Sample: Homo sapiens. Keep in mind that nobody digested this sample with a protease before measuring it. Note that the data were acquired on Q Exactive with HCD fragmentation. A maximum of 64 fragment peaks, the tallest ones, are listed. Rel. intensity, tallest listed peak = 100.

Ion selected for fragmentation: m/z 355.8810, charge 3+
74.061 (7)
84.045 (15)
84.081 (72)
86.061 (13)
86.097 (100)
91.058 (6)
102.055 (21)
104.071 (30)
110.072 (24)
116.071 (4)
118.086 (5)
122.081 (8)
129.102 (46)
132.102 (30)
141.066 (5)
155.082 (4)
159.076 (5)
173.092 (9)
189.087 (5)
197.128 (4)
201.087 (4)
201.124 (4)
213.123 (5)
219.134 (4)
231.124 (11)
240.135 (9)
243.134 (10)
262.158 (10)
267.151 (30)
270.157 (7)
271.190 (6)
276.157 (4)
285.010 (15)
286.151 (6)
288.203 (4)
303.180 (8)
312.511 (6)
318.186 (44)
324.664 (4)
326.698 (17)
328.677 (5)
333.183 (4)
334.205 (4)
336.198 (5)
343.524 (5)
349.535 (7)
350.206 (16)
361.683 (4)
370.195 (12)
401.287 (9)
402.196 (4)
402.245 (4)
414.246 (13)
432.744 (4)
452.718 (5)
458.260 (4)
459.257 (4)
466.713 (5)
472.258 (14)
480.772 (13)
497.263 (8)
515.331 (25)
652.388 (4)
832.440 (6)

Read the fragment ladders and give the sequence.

The uncharged mass of the precursor at m/z 355.8810 (3+) is 1064.621 Da.

Reading the y ions from the C-terminus, with water plus a proton (19.018) as the start:
y1 132.102: +113.084 = L/I
y2 288.203: +156.101 = R
y3 401.287: +113.084 = L/I
y4 515.331: +114.044 = N
y5 652.388: +137.057 = H
Intact peptide (MH+) less the final y ion: 413.24 = an open gap

b series, read from the N-terminus, beginning at a proton (1.007):
b2 286.151: +285.144 = a gap that could be E + R, or V + W
b3 414.246: +128.095 = K

Together the steps give [gap 285.144]KHNLRL, with each open stretch written as its mass. Mass does not tell L from I, so L stands for either.

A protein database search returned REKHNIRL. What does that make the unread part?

285.144: RE, 285.144 by calculation
Peptide mass: 1064.620 Da (calculated).

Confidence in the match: 0.99
Assigned peaks:
84.05,imm E-H2O
84.08,imm K-NH3
86.10,imm L/I
102.06,imm E
110.07,imm H
132.10,y1
267.15,b4-H2O^2
276.16,b4^2
286.15,b2
288.20,y2
318.19,y5-NH3^2
324.66,b5-NH3^2
326.70,y5^2
350.21,precursor-NH3^3
401.29,y3
414.25,b3
459.26,b7-NH3^2
515.33,y4
652.39,y5